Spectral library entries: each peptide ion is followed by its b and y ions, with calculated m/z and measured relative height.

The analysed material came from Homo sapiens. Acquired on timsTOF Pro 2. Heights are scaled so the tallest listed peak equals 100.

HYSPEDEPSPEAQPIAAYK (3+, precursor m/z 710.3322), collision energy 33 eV
<peaks>
301.130 : 20 (b2)
310.176 : 28 (y2)
381.213 : 33 (y3)
388.162 : 21 (b3)
429.667 : 36 (b7++)
452.250 : 26 (y4)
478.193 : 22 (b8++)
521.709 : 38 (b9++)
544.293 : 88 (y10++)
565.334 : 25 (y5)
587.809 : 36 (y11++)
614.257 : 29 (b5)
634.757 : 32 (b11++)
636.335 : 59 (y12++)
662.387 : 100 (y6)
670.276 : 27 (b12++)
700.856 : 32 (y13++)
729.284 : 35 (b6)
734.305 : 35 (b13++)
758.370 : 25 (y14++)
790.446 : 27 (y7)
858.326 : 70 (b7)
861.483 : 48 (y8)
914.934 : 33 (y17++)
955.379 : 36 (b8)
990.525 : 29 (y9)
996.465 : 25 (y18++)
1042.411 : 24 (b9)
1087.578 : 29 (y10)
1174.610 : 5 (y11)
1271.663 : 26 (y12)
</peaks>

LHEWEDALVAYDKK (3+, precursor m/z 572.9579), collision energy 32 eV
<peaks>
251.150 : 100 (b2)
624.335 : 100 (y5)
695.315 : 93 (b5)
723.404 : 81 (y6)
810.342 : 15 (b6)
836.488 : 80 (y7)
881.379 : 87 (b7)
</peaks>

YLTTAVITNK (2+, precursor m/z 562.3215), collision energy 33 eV
<peaks>
261.156 : 38 (y2)
277.155 : 34 (b2)
362.203 : 34 (y3)
475.287 : 41 (y4)
574.356 : 21 (y5)
645.393 : 15 (y6)
746.441 : 35 (y7)
847.488 : 100 (y8)
960.572 : 27 (y9)
</peaks>

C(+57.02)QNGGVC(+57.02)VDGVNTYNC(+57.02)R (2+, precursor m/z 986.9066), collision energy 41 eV
<peaks>
289.096 : 57 (b2)
335.150 : 68 (y2)
449.193 : 69 (y3)
612.256 : 50 (y4)
616.251 : 53 (b6)
713.304 : 5 (y5)
776.281 : 43 (b7)
827.346 : 100 (y6)
875.350 : 23 (b8)
983.436 : 62 (y8)
990.377 : 44 (b9)
1047.398 : 37 (b10)
1098.463 : 60 (y9)
1146.467 : 33 (b11)
1197.532 : 47 (y10)
1357.562 : 27 (y11)
1456.631 : 30 (y12)
1570.674 : 13 (y14)
</peaks>

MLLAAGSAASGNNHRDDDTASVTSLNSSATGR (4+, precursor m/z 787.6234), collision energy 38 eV
<peaks>
358.216 : 74 (b3)
429.253 : 33 (b4)
491.257 : 77 (y5)
500.290 : 55 (b5)
578.289 : 32 (y6)
692.332 : 100 (y7)
805.416 : 71 (y8)
892.448 : 41 (y9)
984.945 : 48 (b20++)
993.496 : 68 (y10)
1028.461 : 42 (b21++)
1052.486 : 34 (y20++)
1077.995 : 42 (b22++)
</peaks>